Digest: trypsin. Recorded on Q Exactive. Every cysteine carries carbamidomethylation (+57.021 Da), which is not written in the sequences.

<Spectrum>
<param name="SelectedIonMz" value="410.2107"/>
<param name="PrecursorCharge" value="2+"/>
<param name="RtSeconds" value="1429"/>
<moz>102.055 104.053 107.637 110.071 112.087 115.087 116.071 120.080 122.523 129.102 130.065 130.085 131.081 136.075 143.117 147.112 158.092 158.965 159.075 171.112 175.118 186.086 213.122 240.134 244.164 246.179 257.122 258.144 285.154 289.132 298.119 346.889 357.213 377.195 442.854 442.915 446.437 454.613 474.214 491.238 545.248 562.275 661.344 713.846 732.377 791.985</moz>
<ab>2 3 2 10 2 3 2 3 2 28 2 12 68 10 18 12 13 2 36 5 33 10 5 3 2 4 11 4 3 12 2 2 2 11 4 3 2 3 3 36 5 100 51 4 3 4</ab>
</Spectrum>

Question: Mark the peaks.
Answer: 175.118 is y1 +R, 377.195 is y3 +AM, 491.238 is y4 +N, 562.275 is y5 +A, 661.344 is y6 +V, 732.377 is y7 +A, 159.075 is b2 +SA, 258.144 is b3 +V, 158.092 is y1-NH3, 289.132 is y2-NH3, 474.214 is y4-NH3, 545.248 is y5-NH3, 240.134 is b3-H2O, 131.081 is a2, 143.117 is int(AV-CO), 171.112 is int(AV), 186.086 is int(AN), 257.122 is int(ANA), 285.154 is int(VAN), 104.053 is immonium M, 112.087 is immonium R-NH3

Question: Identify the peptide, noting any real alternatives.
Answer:
- SAVANAMR - 99%

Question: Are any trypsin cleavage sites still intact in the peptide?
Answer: Zero missed sites.

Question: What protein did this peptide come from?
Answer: ParB-like partition protein (HMPREF9195_00251, A0AA87NSZ4, Treponema medium), residues 196 to 203.

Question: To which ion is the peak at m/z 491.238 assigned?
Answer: The signal at m/z 491.238 corresponds to y4, namely the last 4 residues (NAMR), charge 1+.

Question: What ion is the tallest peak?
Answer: Ion y5 is the peak at m/z 562.275: the last 5 residues (ANAMR), charge 1+.